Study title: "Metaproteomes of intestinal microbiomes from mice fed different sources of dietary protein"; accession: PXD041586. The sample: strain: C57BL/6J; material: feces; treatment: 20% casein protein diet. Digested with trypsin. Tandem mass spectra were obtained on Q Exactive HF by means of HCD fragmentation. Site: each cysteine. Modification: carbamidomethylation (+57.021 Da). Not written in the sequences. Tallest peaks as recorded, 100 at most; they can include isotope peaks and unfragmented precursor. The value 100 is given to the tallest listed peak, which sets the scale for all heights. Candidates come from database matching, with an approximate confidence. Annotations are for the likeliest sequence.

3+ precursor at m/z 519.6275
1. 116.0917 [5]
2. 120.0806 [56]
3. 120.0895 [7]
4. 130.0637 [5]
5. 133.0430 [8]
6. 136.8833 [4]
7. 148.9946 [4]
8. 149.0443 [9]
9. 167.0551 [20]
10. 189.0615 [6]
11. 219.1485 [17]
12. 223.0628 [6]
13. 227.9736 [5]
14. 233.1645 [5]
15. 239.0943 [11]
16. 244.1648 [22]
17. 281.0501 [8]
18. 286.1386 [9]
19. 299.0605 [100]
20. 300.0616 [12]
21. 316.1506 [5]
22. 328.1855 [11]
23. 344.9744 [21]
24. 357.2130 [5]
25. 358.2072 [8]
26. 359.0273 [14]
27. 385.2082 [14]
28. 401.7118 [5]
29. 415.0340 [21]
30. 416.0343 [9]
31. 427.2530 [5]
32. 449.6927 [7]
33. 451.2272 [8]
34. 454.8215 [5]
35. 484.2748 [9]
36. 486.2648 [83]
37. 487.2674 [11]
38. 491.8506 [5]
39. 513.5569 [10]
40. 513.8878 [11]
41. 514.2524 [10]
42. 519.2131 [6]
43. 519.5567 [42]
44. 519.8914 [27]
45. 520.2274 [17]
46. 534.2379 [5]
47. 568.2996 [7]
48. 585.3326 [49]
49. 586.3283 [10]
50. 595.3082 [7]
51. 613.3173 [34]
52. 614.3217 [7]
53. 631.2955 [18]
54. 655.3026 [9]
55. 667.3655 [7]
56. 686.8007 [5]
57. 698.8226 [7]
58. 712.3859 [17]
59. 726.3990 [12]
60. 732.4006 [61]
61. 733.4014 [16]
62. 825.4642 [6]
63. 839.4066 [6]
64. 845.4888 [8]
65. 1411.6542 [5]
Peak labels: 120.0806 is imm(F); 244.1648 is y2; 286.1386 is b3; 328.1855 is int(EVV); 357.2130 is a4; 358.2072 is y3; 385.2082 is b4; 427.2530 is int(VVEV); 484.2748 is b5; 486.2648 is y5; 487.2674 is y5 iso1; 585.3326 is y6; 595.3082 is b6-H2O; 613.3173 is b6; 614.3217 is b6 iso1; 712.3859 is b7; 732.4006 is y7; 733.4014 is y7 iso1; 825.4642 is b8; 845.4888 is y8
Likeliest peptide: VGEVVEVIFVGANPK
Confidence: high
Share of listed intensity explained: 45%; Bond coverage: 10 of 14; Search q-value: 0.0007; From protein: Neutral ceramidase (Asah2, Q9JHE3); Stretches of unproven order: V1-E3, G11-A12, P14-K15